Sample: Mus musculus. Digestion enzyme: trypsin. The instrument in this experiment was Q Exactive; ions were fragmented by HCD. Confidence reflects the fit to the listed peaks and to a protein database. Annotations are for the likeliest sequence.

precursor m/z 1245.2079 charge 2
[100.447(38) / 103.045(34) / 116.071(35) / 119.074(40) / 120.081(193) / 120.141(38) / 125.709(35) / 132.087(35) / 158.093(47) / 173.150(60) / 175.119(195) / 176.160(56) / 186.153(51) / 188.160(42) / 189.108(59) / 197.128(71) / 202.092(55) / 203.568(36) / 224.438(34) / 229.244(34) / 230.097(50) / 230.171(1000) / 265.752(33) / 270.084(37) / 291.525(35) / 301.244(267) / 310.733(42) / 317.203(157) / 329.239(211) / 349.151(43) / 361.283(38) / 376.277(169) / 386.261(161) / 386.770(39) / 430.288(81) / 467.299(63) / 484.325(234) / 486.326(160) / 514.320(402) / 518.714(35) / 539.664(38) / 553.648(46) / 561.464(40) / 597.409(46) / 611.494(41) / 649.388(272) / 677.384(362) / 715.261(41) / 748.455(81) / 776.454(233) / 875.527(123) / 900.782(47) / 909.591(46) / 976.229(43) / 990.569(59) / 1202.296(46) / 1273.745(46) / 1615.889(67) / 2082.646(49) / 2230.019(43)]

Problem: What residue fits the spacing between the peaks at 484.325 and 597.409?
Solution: Subtraction gives 113.084, which matches the residue mass of leucine or isoleucine (L/I) (113.084).

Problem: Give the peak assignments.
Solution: 175.119 [y1]; 484.325 [y4]; 597.409 [y5]; 909.591 [y8]; 329.239 [b1]; 386.261 [b2]; 514.320 [b3]; 677.384 [b4]; 776.454 [b5]; 875.527 [b6]; 158.093 [y1-17]; 467.299 [y4-17]; 301.244 [a1]; 486.326 [a3]; 649.388 [a4]; 748.455 [a5]; 197.128 [PV internal]; 349.151 [GQY internal]; 120.081 [immonium F]; 230.171 [whole tag]

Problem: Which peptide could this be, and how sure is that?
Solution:
* [+229.1629]-VGQYVVNLDSFEQLALPVLR (99%)

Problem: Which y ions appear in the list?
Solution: y1, y4, y5 and y8.

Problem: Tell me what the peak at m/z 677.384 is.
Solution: m/z 677.384 is identified as b4, representing the first 4 residues (VGQY), charge 1+.

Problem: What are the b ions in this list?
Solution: b1, b2, b3, b4, b5 and b6.